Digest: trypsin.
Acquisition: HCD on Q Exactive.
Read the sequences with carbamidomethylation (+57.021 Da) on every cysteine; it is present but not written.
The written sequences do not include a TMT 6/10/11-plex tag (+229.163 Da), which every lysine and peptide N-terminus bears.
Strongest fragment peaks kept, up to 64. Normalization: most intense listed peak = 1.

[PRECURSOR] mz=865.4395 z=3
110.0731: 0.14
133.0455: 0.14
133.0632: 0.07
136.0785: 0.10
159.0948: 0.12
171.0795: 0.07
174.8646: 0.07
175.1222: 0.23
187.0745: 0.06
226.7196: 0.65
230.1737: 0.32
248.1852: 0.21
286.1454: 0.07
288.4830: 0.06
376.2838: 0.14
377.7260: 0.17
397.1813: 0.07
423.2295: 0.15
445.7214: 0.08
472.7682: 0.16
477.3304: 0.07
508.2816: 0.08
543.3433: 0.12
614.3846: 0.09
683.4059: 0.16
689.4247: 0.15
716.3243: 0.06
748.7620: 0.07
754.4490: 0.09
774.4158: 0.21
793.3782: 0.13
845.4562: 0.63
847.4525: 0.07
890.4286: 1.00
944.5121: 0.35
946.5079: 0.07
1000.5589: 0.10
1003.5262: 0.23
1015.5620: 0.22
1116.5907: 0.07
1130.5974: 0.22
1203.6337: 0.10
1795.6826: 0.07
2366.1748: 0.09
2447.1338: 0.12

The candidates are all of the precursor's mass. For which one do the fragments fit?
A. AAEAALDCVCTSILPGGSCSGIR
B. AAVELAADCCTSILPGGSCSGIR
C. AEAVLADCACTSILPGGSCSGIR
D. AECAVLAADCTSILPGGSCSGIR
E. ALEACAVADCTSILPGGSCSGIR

Candidate E: ALEACAVADCTSILPGGSCSGIR.

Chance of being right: 99%
Fragment matches:
mz,ion
175.1222,y1
793.3782,y8
890.4286,y9
445.7214,y9²⁺
1003.5262,y10
1116.5907,y11
1203.6337,y12
543.3433,b3
614.3846,b4
774.4158,b5
845.4562,b6
944.5121,b7
1015.5620,b8
1130.5974,b9
187.0745,int. AD
286.1454,int. VAD
133.0455,imm. C(cam)
230.1737,cleaved tag